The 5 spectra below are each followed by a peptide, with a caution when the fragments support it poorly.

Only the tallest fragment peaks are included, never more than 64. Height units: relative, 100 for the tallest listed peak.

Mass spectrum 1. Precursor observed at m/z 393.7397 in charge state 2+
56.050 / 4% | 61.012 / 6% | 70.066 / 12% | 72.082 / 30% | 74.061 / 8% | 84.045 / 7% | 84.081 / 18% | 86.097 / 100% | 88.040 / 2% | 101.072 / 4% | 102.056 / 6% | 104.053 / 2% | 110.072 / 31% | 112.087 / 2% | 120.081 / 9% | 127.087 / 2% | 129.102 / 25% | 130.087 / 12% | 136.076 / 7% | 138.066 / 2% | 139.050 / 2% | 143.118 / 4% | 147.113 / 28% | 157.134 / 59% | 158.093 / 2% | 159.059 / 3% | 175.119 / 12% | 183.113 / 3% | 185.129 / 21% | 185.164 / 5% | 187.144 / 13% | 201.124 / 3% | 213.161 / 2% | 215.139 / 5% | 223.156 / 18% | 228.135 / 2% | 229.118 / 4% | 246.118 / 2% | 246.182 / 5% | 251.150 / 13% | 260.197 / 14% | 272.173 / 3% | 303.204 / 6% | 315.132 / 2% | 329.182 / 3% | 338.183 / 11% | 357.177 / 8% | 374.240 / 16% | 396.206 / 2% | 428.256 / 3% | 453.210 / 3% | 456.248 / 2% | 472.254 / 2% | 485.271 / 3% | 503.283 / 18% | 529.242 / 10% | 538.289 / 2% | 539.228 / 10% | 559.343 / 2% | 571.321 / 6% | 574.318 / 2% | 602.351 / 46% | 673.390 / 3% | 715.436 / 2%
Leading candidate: ALVEAGVK (good, 90%)
Share of listed intensity explained: 63%; Measured neutral mass: 785.465 Da
Matched peaks:
56.050 / 4% [?] | 61.012 / 6% [?] | 70.066 / 12% [?] | 72.082 / 30% [Imm-V] | 74.061 / 8% [?] | 84.045 / 7% [Imm-E-H2O] | 84.081 / 18% [Imm-K-NH3] | 86.097 / 100% [Imm-L/I] | 88.040 / 2% [?] | 101.072 / 4% [?] | 102.056 / 6% [Imm-E] | 104.053 / 2% [?] | 110.072 / 31% [?] | 112.087 / 2% [?] | 120.081 / 9% [?] | 127.087 / 2% [?] | 129.102 / 25% [y1-H2O] | 130.087 / 12% [y1-NH3] | 136.076 / 7% [?] | 138.066 / 2% [?] | 139.050 / 2% [?] | 143.118 / 4% [?] | 147.113 / 28% [y1] | 157.134 / 59% [a2] | 158.093 / 2% [?] | 159.059 / 3% [?] | 175.119 / 12% [?] | 183.113 / 3% [?] | 185.129 / 21% [b2] | 185.164 / 5% [int. LV-CO] | 187.144 / 13% [?] | 201.124 / 3% [int. VE-CO] | 213.161 / 2% [int. LV] | 215.139 / 5% [?] | 223.156 / 18% [?] | 228.135 / 2% [int. AGV] | 229.118 / 4% [int. VE] | 246.118 / 2% [?] | 246.182 / 5% [y2] | 251.150 / 13% [?] | 260.197 / 14% [?] | 272.173 / 3% [?] | 303.204 / 6% [y3] | 315.132 / 2% [?] | 329.182 / 3% [?] | 338.183 / 11% [?] | 357.177 / 8% [int. VEAG] | 374.240 / 16% [y4] | 396.206 / 2% [?] | 428.256 / 3% [?] | 453.210 / 3% [?] | 456.248 / 2% [?] | 472.254 / 2% [?] | 485.271 / 3% [y5-H2O] | 503.283 / 18% [y5] | 529.242 / 10% [?] | 538.289 / 2% [?] | 539.228 / 10% [?] | 559.343 / 2% [?] | 571.321 / 6% [?] | 574.318 / 2% [?] | 602.351 / 46% [y6] | 673.390 / 3% [?] | 715.436 / 2% [y7]

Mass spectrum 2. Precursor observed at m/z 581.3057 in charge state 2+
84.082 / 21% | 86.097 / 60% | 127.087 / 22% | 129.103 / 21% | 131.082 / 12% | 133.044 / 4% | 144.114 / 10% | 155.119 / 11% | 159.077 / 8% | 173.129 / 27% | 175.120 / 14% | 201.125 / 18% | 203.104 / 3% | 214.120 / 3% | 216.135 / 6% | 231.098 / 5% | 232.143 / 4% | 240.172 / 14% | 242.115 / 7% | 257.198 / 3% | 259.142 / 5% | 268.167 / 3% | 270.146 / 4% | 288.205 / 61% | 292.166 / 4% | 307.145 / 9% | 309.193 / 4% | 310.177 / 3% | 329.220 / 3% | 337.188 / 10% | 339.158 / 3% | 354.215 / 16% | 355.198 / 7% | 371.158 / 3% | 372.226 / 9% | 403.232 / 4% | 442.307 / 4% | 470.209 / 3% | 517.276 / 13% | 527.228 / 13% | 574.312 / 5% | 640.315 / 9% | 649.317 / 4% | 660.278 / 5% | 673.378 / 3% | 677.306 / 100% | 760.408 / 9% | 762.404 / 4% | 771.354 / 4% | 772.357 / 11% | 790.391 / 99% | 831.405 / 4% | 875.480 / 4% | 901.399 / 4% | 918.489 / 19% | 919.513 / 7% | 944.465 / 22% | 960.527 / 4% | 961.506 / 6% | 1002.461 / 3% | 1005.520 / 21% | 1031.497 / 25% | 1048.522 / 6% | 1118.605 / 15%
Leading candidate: LSK[Carbamyl]IC[Carbamidomethyl]NDLR (good, 90%)
Share of listed intensity explained: 59%; Measured neutral mass: 1160.597 Da
Matched peaks:
84.082 / 21% [?] | 86.097 / 60% [Imm-L/I] | 127.087 / 22% [?] | 129.103 / 21% [?] | 131.082 / 12% [?] | 133.044 / 4% [Imm-C(cam)] | 144.114 / 10% [?] | 155.119 / 11% [?] | 159.077 / 8% [?] | 173.129 / 27% [a2] | 175.120 / 14% [y1] | 201.125 / 18% [b2] | 203.104 / 3% [?] | 214.120 / 3% [?] | 216.135 / 6% [?] | 231.098 / 5% [?] | 232.143 / 4% [?] | 240.172 / 14% [?] | 242.115 / 7% [?] | 257.198 / 3% [?] | 259.142 / 5% [y4^2+] | 268.167 / 3% [?] | 270.146 / 4% [?] | 288.205 / 61% [y2] | 292.166 / 4% [?] | 307.145 / 9% [?] | 309.193 / 4% [?] | 310.177 / 3% [?] | 329.220 / 3% [?] | 337.188 / 10% [?] | 339.158 / 3% [y5^2+] | 354.215 / 16% [b3-H2O] | 355.198 / 7% [b3-NH3] | 371.158 / 3% [?] | 372.226 / 9% [b3] | 403.232 / 4% [y3] | 442.307 / 4% [?] | 470.209 / 3% [?] | 517.276 / 13% [y4] | 527.228 / 13% [?] | 574.312 / 5% [?] | 640.315 / 9% [?] | 649.317 / 4% [?] | 660.278 / 5% [y5-NH3] | 673.378 / 3% [?] | 677.306 / 100% [y5] | 760.408 / 9% [?] | 762.404 / 4% [?] | 771.354 / 4% [?] | 772.357 / 11% [?] | 790.391 / 99% [y6] | 831.405 / 4% [?] | 875.480 / 4% [?] | 901.399 / 4% [?] | 918.489 / 19% [?] | 919.513 / 7% [?] | 944.465 / 22% [y7-NH3] | 960.527 / 4% [?] | 961.506 / 6% [?] | 1002.461 / 3% [?] | 1005.520 / 21% [?] | 1031.497 / 25% [y8-NH3] | 1048.522 / 6% [y8] | 1118.605 / 15% [?]

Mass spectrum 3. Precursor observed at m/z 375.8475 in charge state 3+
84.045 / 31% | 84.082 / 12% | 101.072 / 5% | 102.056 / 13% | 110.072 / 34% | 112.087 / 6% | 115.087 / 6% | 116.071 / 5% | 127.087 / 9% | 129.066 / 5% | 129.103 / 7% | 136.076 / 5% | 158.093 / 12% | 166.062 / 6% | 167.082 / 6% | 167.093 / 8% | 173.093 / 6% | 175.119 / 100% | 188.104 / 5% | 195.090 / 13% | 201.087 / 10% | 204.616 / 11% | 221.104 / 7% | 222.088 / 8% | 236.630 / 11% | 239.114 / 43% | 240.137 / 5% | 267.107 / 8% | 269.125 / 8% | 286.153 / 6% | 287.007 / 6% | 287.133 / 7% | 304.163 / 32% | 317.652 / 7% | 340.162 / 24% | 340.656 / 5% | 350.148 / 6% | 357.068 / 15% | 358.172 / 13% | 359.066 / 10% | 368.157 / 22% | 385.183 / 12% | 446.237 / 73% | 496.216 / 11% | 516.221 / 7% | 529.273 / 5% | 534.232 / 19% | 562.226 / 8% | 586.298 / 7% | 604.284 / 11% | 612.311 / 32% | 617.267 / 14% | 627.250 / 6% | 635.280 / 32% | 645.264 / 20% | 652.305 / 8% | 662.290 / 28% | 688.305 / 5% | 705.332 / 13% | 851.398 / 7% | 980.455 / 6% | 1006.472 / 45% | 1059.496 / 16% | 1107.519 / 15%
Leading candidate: no confident match
Measured neutral mass: 1124.521 Da

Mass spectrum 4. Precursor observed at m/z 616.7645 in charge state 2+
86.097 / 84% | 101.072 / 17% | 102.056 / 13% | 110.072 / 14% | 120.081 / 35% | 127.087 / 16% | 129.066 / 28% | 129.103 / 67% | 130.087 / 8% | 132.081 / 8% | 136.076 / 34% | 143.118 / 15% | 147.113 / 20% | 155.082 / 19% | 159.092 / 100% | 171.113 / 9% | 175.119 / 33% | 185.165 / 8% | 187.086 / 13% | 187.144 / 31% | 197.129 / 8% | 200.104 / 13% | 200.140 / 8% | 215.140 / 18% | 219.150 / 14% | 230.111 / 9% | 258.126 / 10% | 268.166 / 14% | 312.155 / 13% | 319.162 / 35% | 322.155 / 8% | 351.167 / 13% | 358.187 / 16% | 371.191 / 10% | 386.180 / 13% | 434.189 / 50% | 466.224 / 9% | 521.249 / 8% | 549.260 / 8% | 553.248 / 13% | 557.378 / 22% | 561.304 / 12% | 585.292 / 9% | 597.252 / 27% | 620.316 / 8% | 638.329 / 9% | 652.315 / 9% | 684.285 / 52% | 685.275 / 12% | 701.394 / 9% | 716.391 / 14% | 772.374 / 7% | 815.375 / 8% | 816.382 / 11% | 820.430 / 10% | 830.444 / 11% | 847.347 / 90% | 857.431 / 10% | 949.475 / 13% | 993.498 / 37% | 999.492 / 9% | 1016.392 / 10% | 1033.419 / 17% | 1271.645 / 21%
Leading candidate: AGAWYSYN[Deamidated]GDK (firm, 99%)
Share of listed intensity explained: 46%; From protein: Protein RecA (recA, A0AB37VF55); Measured neutral mass: 1231.514 Da
Matched peaks:
86.097 / 84% [?] | 101.072 / 17% [a2] | 102.056 / 13% [?] | 110.072 / 14% [?] | 120.081 / 35% [?] | 127.087 / 16% [?] | 129.066 / 28% [b2] | 129.103 / 67% [y1-H2O] | 130.087 / 8% [y1-NH3] | 132.081 / 8% [?] | 136.076 / 34% [Imm-Y] | 143.118 / 15% [?] | 147.113 / 20% [y1] | 155.082 / 19% [?] | 159.092 / 100% [Imm-W] | 171.113 / 9% [?] | 175.119 / 33% [?] | 185.165 / 8% [?] | 187.086 / 13% [?] | 187.144 / 31% [?] | 197.129 / 8% [?] | 200.104 / 13% [b3] | 200.140 / 8% [?] | 215.140 / 18% [?] | 219.150 / 14% [?] | 230.111 / 9% [?] | 258.126 / 10% [?] | 268.166 / 14% [?] | 312.155 / 13% [?] | 319.162 / 35% [y3] | 322.155 / 8% [?] | 351.167 / 13% [?] | 358.187 / 16% [a4] | 371.191 / 10% [?] | 386.180 / 13% [b4] | 434.189 / 50% [y4] | 466.224 / 9% [?] | 521.249 / 8% [?] | 549.260 / 8% [?] | 553.248 / 13% [?] | 557.378 / 22% [?] | 561.304 / 12% [?] | 585.292 / 9% [?] | 597.252 / 27% [y5] | 620.316 / 8% [?] | 638.329 / 9% [?] | 652.315 / 9% [?] | 684.285 / 52% [y6] | 685.275 / 12% [?] | 701.394 / 9% [?] | 716.391 / 14% [?] | 772.374 / 7% [?] | 815.375 / 8% [?] | 816.382 / 11% [?] | 820.430 / 10% [?] | 830.444 / 11% [?] | 847.347 / 90% [y7] | 857.431 / 10% [?] | 949.475 / 13% [?] | 993.498 / 37% [?] | 999.492 / 9% [?] | 1016.392 / 10% [y8-NH3] | 1033.419 / 17% [y8] | 1271.645 / 21% [?]

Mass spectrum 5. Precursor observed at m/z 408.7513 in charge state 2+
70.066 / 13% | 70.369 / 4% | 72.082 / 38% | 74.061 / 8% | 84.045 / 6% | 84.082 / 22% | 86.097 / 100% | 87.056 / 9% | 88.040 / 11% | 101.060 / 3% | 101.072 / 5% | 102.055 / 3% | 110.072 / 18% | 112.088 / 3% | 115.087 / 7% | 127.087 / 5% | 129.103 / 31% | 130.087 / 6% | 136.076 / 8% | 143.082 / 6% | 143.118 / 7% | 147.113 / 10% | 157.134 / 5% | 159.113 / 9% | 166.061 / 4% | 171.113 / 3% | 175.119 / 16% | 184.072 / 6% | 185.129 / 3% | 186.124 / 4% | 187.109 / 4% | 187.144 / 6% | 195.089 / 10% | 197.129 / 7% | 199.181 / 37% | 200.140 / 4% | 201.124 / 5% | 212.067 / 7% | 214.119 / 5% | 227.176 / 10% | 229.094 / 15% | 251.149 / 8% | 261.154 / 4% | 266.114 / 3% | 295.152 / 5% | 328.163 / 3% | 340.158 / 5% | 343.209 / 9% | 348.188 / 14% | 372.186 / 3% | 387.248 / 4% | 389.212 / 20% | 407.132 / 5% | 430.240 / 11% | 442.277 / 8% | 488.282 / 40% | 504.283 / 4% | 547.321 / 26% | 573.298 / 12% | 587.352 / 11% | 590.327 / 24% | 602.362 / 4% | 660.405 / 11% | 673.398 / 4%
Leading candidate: LLAK[Carbamyl]SGGK (tentative, 45%)
Measured neutral mass: 815.488 Da
Matched peaks:
70.066 / 13% [?] | 70.369 / 4% [?] | 72.082 / 38% [?] | 74.061 / 8% [?] | 84.045 / 6% [?] | 84.082 / 22% [Imm-K-NH3] | 86.097 / 100% [Imm-L/I] | 87.056 / 9% [?] | 88.040 / 11% [?] | 101.060 / 3% [?] | 101.072 / 5% [?] | 102.055 / 3% [?] | 110.072 / 18% [?] | 112.088 / 3% [?] | 115.087 / 7% [?] | 127.087 / 5% [?] | 129.103 / 31% [y1-H2O] | 130.087 / 6% [y1-NH3] | 136.076 / 8% [?] | 143.082 / 6% [?] | 143.118 / 7% [?] | 147.113 / 10% [y1] | 157.134 / 5% [?] | 159.113 / 9% [?] | 166.061 / 4% [?] | 171.113 / 3% [?] | 175.119 / 16% [?] | 184.072 / 6% [?] | 185.129 / 3% [?] | 186.124 / 4% [y2-H2O] | 187.109 / 4% [y2-NH3] | 187.144 / 6% [?] | 195.089 / 10% [?] | 197.129 / 7% [?] | 199.181 / 37% [a2] | 200.140 / 4% [?] | 201.124 / 5% [?] | 212.067 / 7% [?] | 214.119 / 5% [?] | 227.176 / 10% [b2] | 229.094 / 15% [?] | 251.149 / 8% [?] | 261.154 / 4% [y3] | 266.114 / 3% [?] | 295.152 / 5% [?] | 328.163 / 3% [?] | 340.158 / 5% [?] | 343.209 / 9% [?] | 348.188 / 14% [y4] | 372.186 / 3% [?] | 387.248 / 4% [?] | 389.212 / 20% [?] | 407.132 / 5% [?] | 430.240 / 11% [?] | 442.277 / 8% [?] | 488.282 / 40% [?] | 504.283 / 4% [?] | 547.321 / 26% [?] | 573.298 / 12% [y6-NH3] | 587.352 / 11% [?] | 590.327 / 24% [y6] | 602.362 / 4% [?] | 660.405 / 11% [?] | 673.398 / 4% [?]

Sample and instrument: Sample from Enterobacter cloacae. The digesting enzyme was trypsin. Measurements were performed with Q Exactive Plus as the instrument. Fragment peaks have been charge-reduced to 1+ wherever their charge could be determined.